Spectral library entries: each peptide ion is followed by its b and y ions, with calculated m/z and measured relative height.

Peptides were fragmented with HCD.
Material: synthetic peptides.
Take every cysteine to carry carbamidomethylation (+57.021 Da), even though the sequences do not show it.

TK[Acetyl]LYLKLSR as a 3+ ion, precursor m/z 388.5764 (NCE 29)
175.119 210 y1; 188.121 10 y3^2; 252.169 120 y4^2; 262.151 310 y2; 272.160 380 b2; 308.711 170 y5^2; 375.235 999 y3; 385.245 380 b3
390.242 470 y6^2; 446.784 749 y7^2; 503.330 799 y4; 531.837 679 y8^2; 548.308 100 b4; 616.414 789 y5; 779.477 539 y6; 892.561 110 y7

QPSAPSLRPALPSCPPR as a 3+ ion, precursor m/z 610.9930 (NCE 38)
175.119 150 y1; 226.119 10 b2; 272.172 40 y2; 357.174 90 y6^2; 369.224 180 y3; 529.255 80 y4; 575.811 30 y10^2; 616.287 150 y5
632.353 40 y11^2; 675.869 140 y12^2; 713.340 519 y6; 724.396 999 y13^2; 759.914 120 y14^2; 803.430 669 y15^2; 826.424 70 y7; 851.956 70 y16^2
897.461 30 y8; 994.514 460 y9

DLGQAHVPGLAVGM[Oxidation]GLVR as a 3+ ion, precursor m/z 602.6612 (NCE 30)
175.119 100 y1; 229.118 80 b2; 274.187 30 y2; 296.168 50 y5^2; 324.679 50 y6^2; 374.213 130 y7^2; 387.271 20 y3; 438.222 30 b9^2
444.293 230 y4; 494.764 170 b10^2; 530.283 140 b11^2; 543.310 80 y11^2; 591.328 180 y5; 622.294 170 b6; 648.350 999 y6; 721.363 559 b7
747.418 410 y7; 789.433 170 y16^2; 818.455 190 y8; 875.437 280 b9; 988.521 310 b10; 1059.558 440 b11; 1085.614 190 y11; 1158.627 30 b12

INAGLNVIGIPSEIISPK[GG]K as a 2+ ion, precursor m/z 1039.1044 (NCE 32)
147.113 30 y1; 228.134 110 b2; 299.171 60 b3; 356.193 220 b4; 389.251 130 y2; 469.277 50 b5; 486.303 669 y3; 573.336 500 y4
583.320 60 b6; 682.388 180 b7; 686.420 110 y5; 698.414 130 y12^2; 795.472 40 b8; 799.504 50 y6; 852.494 90 b9; 928.546 20 y7
965.578 50 b10; 1112.631 999 y9; 1225.715 90 y10; 1282.737 529 y11; 1395.821 380 y12; 1494.889 90 y13; 1608.932 80 y14

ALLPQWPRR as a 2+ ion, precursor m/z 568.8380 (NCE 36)
175.119 440 y1; 185.128 589 b2; 298.213 70 b3; 307.680 20 y4^2; 420.235 999 y6^2; 428.273 120 y3; 476.777 360 y7^2; 533.319 30 y8^2
614.352 90 y4; 742.411 220 y5; 839.464 629 y6; 952.548 30 y7; 962.557 80 b8

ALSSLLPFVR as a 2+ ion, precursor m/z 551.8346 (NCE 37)
175.119 360 y1; 185.128 380 b2; 272.160 70 b3; 359.193 60 b4; 518.309 999 y4; 631.393 569 y5; 744.477 480 y6; 831.509 400 y7
918.541 999 y8